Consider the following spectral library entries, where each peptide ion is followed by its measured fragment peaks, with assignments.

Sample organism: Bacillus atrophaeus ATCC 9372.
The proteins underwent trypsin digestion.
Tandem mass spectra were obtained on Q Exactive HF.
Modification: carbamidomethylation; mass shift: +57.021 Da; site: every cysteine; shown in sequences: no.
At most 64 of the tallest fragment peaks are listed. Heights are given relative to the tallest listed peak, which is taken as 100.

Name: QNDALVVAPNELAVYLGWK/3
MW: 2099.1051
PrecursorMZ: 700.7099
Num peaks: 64
147.113 15 y1
159.091 14 imm(W)
167.081 7
184.107 9 int. PN-28
193.096 9
199.179 8
212.102 49 int. PN
284.195 7 int. ALV
300.156 8 int. DAL
301.114 17 int. NDA
324.118 10
333.192 16 y2
334.175 10 int. AVY
341.107 9 b3-17
341.146 65 int. PNE
358.134 8 b3
390.212 38 y3
391.210 10
399.221 8 int. DALV
409.207 20
412.136 27
414.197 18 int. NDAL
426.233 7
429.173 19 b4
454.230 15 int. PNEL
496.240 9
503.297 29 y4
504.292 11
508.237 11
511.246 9
513.266 16
514.262 9 a5
524.245 13 b5-18
525.227 25 b5-17
526.239 7
542.254 26 b5
595.310 7
596.299 10
613.322 10
623.317 15 b6-18
624.305 34 b6-17
636.836 7 y11-17^2
641.322 37 b6
645.349 29 y11^2
666.359 50 y5
695.340 11
712.370 9
722.377 9 b7-18
723.369 15 b7-17
724.357 7
740.387 14 b7
747.412 12
765.429 53 y6
787.391 9
793.415 10 b8-18
794.403 11 b8-17
811.435 16 b8
836.464 100 y7
949.548 44 y8
1078.588 24 y9
1175.608 7 y10-17
1192.640 23 y10
1289.680 32 y11
1291.674 12
Match confidence: confident

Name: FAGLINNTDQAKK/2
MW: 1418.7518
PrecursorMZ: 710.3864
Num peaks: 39
106.809 9
120.081 48 imm(F)
129.102 45 y1-18
130.086 11 y1-17
143.119 11
147.112 34 y1
177.102 31
191.117 28 a2
195.746 10
219.112 46 b2
222.124 12
242.150 16 int. AGL
276.134 100 b3
313.063 11
361.223 61 a4
389.218 38 b4
429.285 12
435.284 11
474.304 21 y4
502.306 11 b5
521.816 11
529.486 11
601.330 24 y11^2
636.843 13 y12^2
642.632 13
645.338 12
677.348 25
690.375 16 y6
700.373 21
700.867 54
790.427 23
804.419 20 y7
901.435 18 y8-17
903.501 14
918.460 93 y8
1031.548 87 y9
1063.536 20
1161.601 20
1201.654 23 y11
Match confidence: confident

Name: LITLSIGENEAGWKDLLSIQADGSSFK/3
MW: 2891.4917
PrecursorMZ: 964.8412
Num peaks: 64
199.180 100 a2
201.123 20 int. LS
212.102 47
215.140 38 int. IT
219.149 32
227.175 61 b2
242.150 25 int. IQ
296.198 21
310.213 47 b3-18
328.224 48 b3
397.248 27
442.303 28
492.316 17
510.328 22 b5-18
525.262 45 y5
640.289 23 y6
701.329 24
711.333 38 y7
719.335 18
784.472 28
818.405 29
827.415 20
839.385 42 y8
903.482 20
919.451 21
920.444 20
947.474 16
952.469 25 y9
956.483 28
956.970 30
966.478 18
974.498 30
1033.513 22 y19^2
1039.505 86 y10
1104.560 18
1106.062 29
1106.533 19
1126.551 85 y21^2
1146.553 25
1152.580 24 y11
1153.613 21
1156.591 25
1157.069 21
1174.601 25
1183.093 37 y22^2
1209.605 20
1226.604 94 y23^2
1240.622 24
1257.698 25
1258.694 27
1265.672 26 y12
1283.654 29
1333.647 48 y25^2
1334.177 67
1346.664 26
1380.707 37 y13
1386.741 17
1387.726 22
1389.545 26
1449.727 35
1488.617 16
1489.639 21
1508.803 16 y14
1751.918 16 y16
Match confidence: confident

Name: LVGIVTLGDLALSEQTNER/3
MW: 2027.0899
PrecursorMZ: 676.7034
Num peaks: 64
143.118 7 int. GI-28
147.113 8
157.133 6
159.113 15
171.113 7 int. GI
173.128 6 int. VT-28
175.119 20 y1
183.113 5 int. VT-18
183.149 7
185.165 36 a2
187.108 7
187.144 5 int. TL-28
201.123 12 int. VT
213.159 19 b2
215.139 4 int. TL
217.082 7 int. SE
270.181 23 b3
286.141 10 int. LGD
303.214 6
304.161 6 y2
314.674 8
315.157 6 y5-18^2
353.217 7
355.271 13 a4
371.229 7 int. GIVT
383.264 9 b4
387.187 6 int. TLGD
418.205 13 y3
466.301 6
482.333 6 b5
519.253 31 y4
553.297 6
583.379 7 b6
628.341 58
630.279 6 y5-17
647.310 40 y5
652.278 5
679.782 5
699.379 5
727.408 6
758.342 6 y6-18
776.353 35 y6
817.847 5
826.416 5
840.482 5
845.371 9 y7-18
846.358 13 y7-17
859.358 8
863.384 100 y7
867.392 6
868.532 18
869.508 9
958.451 6 y8-18
976.469 41 y8
981.599 5 b10
985.527 6
1029.490 6 y9-18
1034.608 5
1047.505 24 y9
1053.631 6
1141.587 6
1160.582 5 y10
1332.641 10 y12
1333.628 7
Match confidence: confident

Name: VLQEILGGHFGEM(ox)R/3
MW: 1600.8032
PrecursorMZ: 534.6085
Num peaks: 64
120.081 12 imm(F)
129.102 15
131.118 8
136.076 8
175.118 9 y1
185.164 100 a2
199.180 7
212.102 7
213.085 6
213.159 29 b2
215.138 18 int. EI-28
225.123 7 int. EI-18
230.113 8 int. QE-28
240.097 11 int. QE-18
241.081 7
242.148 19 int. LQ
243.133 9 int. EI
258.108 30 int. QE
258.155 16 y2-64
322.154 14 y2
326.170 7
341.217 9 b3
353.181 8 int. LQE-18
354.164 13
364.678 7 y6-64^2
371.192 32 int. LQE
396.675 12 y6^2
421.697 16 y8-64^2
425.185 8 y7^2
436.553 11
444.218 13 y4-64
453.694 29 y8^2
457.887 11
458.221 12
478.241 14 y9-64^2
503.760 6
508.217 22 y4
510.239 39 y9^2
566.780 17 y10^2
590.298 8
591.286 23 y5-64
599.303 11 y11-64^2
603.803 6
622.295 11 y11-18^2
631.300 15 y11^2
654.324 13
654.821 34
655.299 29
656.294 8
686.323 17 y12-18^2
686.818 36 y12-17^2
695.329 8 y12^2
718.346 7
728.345 8 y6-64
751.872 6 y13^2
785.366 11 y7-64
792.337 5 y6
842.387 49 y8-64
849.363 11 y7
906.386 39 y8
955.475 28 y9-64
1019.472 19 y9
1068.539 10
1132.552 7 y10
Match confidence: confident